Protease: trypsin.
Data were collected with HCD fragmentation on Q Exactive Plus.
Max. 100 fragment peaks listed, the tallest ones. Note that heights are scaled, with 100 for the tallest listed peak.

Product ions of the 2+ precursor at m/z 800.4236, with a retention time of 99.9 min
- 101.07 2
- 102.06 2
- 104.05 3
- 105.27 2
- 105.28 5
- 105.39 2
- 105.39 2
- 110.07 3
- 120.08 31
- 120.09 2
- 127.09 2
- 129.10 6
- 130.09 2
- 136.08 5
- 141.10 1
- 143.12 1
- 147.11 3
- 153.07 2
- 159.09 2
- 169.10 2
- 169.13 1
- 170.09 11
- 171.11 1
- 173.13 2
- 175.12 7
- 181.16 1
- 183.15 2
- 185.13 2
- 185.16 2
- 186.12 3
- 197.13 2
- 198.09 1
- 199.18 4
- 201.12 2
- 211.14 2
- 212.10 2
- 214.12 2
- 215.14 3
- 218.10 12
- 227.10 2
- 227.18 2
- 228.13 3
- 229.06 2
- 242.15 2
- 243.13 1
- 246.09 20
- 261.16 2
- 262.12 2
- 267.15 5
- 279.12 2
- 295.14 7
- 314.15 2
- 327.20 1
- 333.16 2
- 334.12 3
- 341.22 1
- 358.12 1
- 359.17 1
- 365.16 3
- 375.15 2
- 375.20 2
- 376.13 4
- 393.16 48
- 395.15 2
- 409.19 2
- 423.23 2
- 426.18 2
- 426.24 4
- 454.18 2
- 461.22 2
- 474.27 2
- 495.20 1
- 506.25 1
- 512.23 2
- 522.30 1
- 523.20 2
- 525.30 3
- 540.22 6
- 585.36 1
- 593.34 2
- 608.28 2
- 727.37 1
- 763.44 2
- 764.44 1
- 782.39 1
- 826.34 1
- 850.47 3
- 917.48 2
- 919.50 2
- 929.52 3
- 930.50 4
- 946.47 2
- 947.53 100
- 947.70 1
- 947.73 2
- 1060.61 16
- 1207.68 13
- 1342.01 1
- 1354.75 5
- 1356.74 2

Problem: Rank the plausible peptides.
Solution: {"NMFFIPSGLAVFTR": "99%"}

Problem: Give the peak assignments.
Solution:
immonium M	104.05
immonium F	120.08
int. GL-CO	143.12
int. GL	171.11
y1	175.12
int. IP-CO	183.15
int. LA	185.13
int. IP	211.14
a2	218.10
b2-NH3	229.06
int. GLA	242.15
b2	246.09
int. FI	261.16
int. FF-CO	267.15
int. MF	279.12
int. FF	295.14
int. GLAV	341.22
a3	365.16
b3-H2O	375.15
b3-NH3	376.13
b3	393.16
y3	423.23
int. MFF	426.18
int. PSGLA	426.24
y9²⁺	474.27
a4	512.23
y4	522.30
b4-NH3	523.20
int. PSGLAV	525.30
b4	540.22
y5	593.34
y7	763.44
y8	850.47
y9-H2O	929.52
y9-NH3	930.50
y9	947.53
y10	1060.61
y11	1207.68
y12	1354.75